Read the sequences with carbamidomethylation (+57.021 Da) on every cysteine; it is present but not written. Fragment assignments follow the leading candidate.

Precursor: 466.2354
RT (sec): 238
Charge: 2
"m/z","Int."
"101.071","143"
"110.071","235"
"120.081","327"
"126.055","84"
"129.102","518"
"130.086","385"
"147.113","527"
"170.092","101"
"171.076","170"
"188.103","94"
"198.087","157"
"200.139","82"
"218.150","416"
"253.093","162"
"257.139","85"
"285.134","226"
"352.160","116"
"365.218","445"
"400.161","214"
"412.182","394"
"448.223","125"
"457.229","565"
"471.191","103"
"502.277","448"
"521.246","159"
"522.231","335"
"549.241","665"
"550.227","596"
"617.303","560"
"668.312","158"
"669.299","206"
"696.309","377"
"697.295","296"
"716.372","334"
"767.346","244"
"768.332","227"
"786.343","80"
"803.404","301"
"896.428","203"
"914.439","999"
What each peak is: 147.113 y1, 218.150 y2, 365.218 y3, 502.277 y4, 617.303 y5, 716.372 y6, 803.404 y7, 129.102 y1-H2O, 130.086 y1-NH3, 200.139 y2-H2O, 198.087 b2-H2O, 412.182 b4-H2O, 549.241 b5-H2O, 550.227 b5-NH3, 696.309 b6-H2O, 697.295 b6-NH3, 767.346 b7-H2O, 768.332 b7-NH3, 101.071 a1, 188.103 a2, 457.229 precursor-H2O^2, 253.093 int(DH), 257.139 int(HF-CO), 285.134 int(HF), 352.160 int(VDH), 400.161 int(DHF), 110.071 imm. H, 120.081 imm. F
Best hit: QSVDHFAK
Match confidence: secure, 99%
Mods: none
Molecular formula: C41H62N12O13
Calculated monoisotopic mass: 930.4559 Da
Cleavages seen: 7 of 7

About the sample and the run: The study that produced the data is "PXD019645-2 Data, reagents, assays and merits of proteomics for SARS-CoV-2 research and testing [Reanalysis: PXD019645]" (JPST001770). Cleavage enzyme: trypsin. Note that the instrument was Orbitrap Fusion Lumos.